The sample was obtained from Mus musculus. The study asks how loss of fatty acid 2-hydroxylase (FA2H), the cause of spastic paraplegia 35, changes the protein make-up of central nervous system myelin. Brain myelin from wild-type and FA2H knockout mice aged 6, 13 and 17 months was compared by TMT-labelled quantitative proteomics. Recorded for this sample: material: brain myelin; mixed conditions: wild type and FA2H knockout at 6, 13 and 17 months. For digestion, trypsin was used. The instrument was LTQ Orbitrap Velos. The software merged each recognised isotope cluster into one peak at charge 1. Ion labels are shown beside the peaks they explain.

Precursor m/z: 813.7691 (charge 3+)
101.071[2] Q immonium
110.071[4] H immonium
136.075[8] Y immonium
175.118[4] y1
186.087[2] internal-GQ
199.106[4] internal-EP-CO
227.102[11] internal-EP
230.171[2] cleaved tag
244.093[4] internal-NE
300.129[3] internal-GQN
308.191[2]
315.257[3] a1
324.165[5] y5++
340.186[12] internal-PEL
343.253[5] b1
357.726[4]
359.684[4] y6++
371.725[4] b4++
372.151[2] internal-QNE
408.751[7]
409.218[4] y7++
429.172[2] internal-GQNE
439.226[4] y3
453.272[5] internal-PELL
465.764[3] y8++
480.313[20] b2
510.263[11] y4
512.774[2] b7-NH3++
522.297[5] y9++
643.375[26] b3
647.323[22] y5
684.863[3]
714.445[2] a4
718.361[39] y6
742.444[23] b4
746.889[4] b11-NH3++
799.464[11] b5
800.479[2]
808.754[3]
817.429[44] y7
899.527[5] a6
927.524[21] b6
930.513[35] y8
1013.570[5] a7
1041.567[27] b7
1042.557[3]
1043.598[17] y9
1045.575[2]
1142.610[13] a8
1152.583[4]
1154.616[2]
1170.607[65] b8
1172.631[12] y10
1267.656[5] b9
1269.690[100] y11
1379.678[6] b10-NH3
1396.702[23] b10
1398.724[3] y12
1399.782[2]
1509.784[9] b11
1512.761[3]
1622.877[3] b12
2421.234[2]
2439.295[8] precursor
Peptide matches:
* [TMT6plex]-IHYVGQNEPELLVAHAYTR (prob. 0.99)
PTMs: a TMT 6/10/11-plex tag on the N-terminus
Chemical formula: C108[13C]4H172N29[15N]O31
Monoisotopic mass: 2438.2909 Da
Matched intensity: 94%
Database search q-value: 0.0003
Taxon: Mus musculus
Stretches of unproven order: Y17-T18